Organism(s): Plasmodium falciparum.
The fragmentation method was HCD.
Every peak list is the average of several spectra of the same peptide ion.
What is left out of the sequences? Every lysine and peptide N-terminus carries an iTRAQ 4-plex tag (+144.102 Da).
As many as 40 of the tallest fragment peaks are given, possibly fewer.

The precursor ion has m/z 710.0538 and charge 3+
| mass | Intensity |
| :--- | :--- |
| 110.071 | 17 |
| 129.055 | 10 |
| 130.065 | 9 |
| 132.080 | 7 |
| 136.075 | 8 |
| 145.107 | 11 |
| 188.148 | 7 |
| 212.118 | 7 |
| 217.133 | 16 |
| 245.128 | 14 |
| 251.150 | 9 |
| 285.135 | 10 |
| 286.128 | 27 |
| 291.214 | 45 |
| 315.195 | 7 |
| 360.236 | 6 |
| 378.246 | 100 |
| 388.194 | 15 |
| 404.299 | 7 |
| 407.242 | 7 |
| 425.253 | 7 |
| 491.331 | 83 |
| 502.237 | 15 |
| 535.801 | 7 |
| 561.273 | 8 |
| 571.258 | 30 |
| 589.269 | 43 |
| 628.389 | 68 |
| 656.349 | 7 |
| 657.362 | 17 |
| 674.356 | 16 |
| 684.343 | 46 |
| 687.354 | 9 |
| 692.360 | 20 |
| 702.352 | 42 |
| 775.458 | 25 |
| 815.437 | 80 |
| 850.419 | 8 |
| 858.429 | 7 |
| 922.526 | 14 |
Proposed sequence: QDNSLLPFFFFHLSK
Estimated probability: 0.99
Chemical formula: C98[13C]6H150N22[15N]2O24; Explained intensity: 82%
Interpreted peaks: 110.071 -> imm H, 145.107 -> cleaved tag, 217.133 -> PF-CO internal, 245.128 -> PF internal, 251.150 -> HL internal, 285.135 -> FH internal, 291.214 -> y1, 360.236 -> y2-H2O, 378.246 -> y2, 388.194 -> b2, 491.331 -> y3, 502.237 -> b3, 561.273 -> a4, 571.258 -> b4-H2O, 589.269 -> b4, 628.389 -> y4, 657.362 -> y9²⁺, 674.356 -> a5, 684.343 -> b5-H2O, 702.352 -> b5, 775.458 -> y5, 815.437 -> b6, 922.526 -> y6